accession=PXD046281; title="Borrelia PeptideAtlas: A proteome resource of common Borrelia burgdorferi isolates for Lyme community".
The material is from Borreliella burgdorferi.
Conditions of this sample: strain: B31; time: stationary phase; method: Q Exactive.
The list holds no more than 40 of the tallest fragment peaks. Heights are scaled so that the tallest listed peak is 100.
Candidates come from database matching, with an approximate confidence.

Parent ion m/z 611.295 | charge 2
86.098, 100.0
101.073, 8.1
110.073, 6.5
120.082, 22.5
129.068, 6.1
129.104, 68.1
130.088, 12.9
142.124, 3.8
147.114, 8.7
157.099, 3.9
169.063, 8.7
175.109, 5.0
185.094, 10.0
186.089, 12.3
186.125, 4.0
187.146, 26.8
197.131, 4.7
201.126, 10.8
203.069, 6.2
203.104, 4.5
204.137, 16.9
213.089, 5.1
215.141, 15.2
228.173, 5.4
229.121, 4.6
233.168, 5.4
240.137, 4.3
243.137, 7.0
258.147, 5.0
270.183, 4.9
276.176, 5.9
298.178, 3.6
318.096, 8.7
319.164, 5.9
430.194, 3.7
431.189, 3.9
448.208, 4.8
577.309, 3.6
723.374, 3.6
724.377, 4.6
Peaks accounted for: nothing assigned
Candidate: unknown